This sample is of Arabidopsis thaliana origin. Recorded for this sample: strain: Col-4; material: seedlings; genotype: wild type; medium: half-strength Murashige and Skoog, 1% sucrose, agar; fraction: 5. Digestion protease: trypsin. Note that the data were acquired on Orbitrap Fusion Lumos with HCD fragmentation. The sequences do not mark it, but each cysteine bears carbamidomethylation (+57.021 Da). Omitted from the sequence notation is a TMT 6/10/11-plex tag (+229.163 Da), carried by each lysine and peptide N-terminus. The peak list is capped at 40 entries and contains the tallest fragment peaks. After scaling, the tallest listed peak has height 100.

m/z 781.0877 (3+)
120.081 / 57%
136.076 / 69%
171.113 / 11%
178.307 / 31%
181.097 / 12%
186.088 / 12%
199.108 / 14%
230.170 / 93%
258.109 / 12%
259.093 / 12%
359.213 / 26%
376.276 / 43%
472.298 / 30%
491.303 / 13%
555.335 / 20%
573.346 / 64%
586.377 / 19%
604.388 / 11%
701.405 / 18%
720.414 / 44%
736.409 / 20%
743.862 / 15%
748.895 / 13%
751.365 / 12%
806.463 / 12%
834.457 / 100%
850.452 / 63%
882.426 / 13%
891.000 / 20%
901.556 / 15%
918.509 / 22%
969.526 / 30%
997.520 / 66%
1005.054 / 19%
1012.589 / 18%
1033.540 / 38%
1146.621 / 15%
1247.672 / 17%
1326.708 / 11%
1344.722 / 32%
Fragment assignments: none
Shortlist: unassigned
Precursor neutral mass: 2340.241 Da